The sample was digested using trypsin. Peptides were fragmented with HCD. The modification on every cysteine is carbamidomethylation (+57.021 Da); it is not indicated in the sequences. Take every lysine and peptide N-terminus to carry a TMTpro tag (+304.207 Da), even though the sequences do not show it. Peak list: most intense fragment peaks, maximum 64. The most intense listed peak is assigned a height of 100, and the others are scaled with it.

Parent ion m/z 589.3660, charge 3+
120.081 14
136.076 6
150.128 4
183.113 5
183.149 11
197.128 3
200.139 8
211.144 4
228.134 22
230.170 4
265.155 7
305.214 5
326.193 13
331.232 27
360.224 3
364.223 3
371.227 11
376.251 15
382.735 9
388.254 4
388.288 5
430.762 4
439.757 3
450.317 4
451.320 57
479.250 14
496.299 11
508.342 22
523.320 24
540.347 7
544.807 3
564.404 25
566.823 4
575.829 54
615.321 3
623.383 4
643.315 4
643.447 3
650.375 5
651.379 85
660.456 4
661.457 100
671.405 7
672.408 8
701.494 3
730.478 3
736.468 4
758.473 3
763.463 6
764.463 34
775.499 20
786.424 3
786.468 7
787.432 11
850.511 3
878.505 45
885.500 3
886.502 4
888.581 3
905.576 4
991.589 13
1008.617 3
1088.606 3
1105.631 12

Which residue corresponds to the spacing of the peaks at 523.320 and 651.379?
Delta = 128.059; match: glutamine (Q) (residue mass 128.059).

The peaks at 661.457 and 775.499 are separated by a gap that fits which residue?
Observed difference: 114.042. Matching residue: asparagine (N). Residue mass: 114.043.

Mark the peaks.
y1 +K = 451.320, y2 +L = 564.404, y3 +P = 661.457, y3^2 = 331.232, y4 +N = 775.499, y4^2 = 388.254, y5 +L = 888.581, b1 +A = 376.251, b2 +F = 523.320, b3 +Q = 651.379, b4 +I = 764.463, b5 +N = 878.505, b6 +L = 991.589, b7 +N = 1105.631, y3-H2O = 643.447, y4-NH3 = 758.473, b7-NH3 = 1088.606, a3 = 623.383, a4 = 736.468, a5 = 850.511, int PL-CO = 183.149, int IN-CO = 200.139, int PL = 211.144, int IN = 228.134, imm. F = 120.081, intact tag = 305.214

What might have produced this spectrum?
AFQINLNPLK (near certain, 99%)

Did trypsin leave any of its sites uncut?
Missed sites: 0.